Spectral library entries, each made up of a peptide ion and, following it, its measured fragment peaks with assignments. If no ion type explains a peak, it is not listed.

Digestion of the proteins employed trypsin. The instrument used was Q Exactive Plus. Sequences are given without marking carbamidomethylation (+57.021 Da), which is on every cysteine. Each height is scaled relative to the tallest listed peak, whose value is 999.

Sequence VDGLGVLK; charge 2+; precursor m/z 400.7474
72.082 Th / 999 <immonium V>
84.081 Th / 49 <immonium K-NH3>
86.097 Th / 845 <immonium L/I>
129.102 Th / 73 <y1-H2O>
147.112 Th / 70 <y1>
187.107 Th / 139 <a2>
215.103 Th / 99 <b2>
260.197 Th / 88 <y2>
327.201 Th / 34 <internal GLGV>
416.288 Th / 69 <y4>
586.393 Th / 289 <y6>
683.407 Th / 34 <y7-H2O>
701.417 Th / 325 <y7>
ID confidence: almost certain

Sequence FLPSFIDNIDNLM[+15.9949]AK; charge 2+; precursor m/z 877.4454
147.113 Th / 124 <y1>
218.150 Th / 119 <y2>
233.165 Th / 420 <a2>
314.149 Th / 137 <internal PSF-H2O>
332.161 Th / 276 <internal PSF>
365.185 Th / 111 <y3>
445.245 Th / 163 <b4>
592.308 Th / 160 <b5>
707.342 Th / 218 <y6>
934.460 Th / 205 <b8>
1049.489 Th / 375 <y9>
1162.568 Th / 232 <b10>
1309.661 Th / 129 <y11>
1396.667 Th / 119 <y12>
1493.726 Th / 999 <y13>
ID confidence: almost certain

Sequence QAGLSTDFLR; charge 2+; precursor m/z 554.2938
84.045 Th / 91 <immonium Q-NH3>
86.097 Th / 999 <immonium L/I>
101.071 Th / 112 <a1>
120.081 Th / 241 <immonium F>
175.119 Th / 121 <y1>
200.103 Th / 69 <b2>
201.123 Th / 237 <internal LS>
435.270 Th / 123 <y3>
550.296 Th / 66 <y4>
651.344 Th / 106 <y5>
738.376 Th / 484 <y6>
908.477 Th / 275 <y8>
979.510 Th / 73 <y9>
ID confidence: almost certain

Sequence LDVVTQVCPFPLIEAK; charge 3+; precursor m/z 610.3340
133.043 Th / 282 <immonium C(cam)>
201.123 Th / 79 <a2>
217.133 Th / 161 <internal PF-CO>
218.149 Th / 99 <y2>
229.118 Th / 136 <b2>
230.114 Th / 104 <internal TQ>
245.127 Th / 72 <internal PF>
328.183 Th / 358 <b3>
335.710 Th / 70 <y6^2>
347.192 Th / 87 <y3>
427.256 Th / 79 <b4>
428.251 Th / 102 <internal VVTQ>
453.271 Th / 107 <internal PLIE>
460.275 Th / 78 <y4>
510.292 Th / 69 <b5-H2O>
528.307 Th / 71 <b5>
537.782 Th / 70 <y9^2>
568.351 Th / 76 <internal PFPLI>
638.350 Th / 83 <b6-H2O>
656.360 Th / 126 <b6>
670.413 Th / 929 <y6>
755.431 Th / 109 <b7>
817.472 Th / 104 <y7>
914.535 Th / 999 <y8>
1074.578 Th / 85 <y9>
ID confidence: almost certain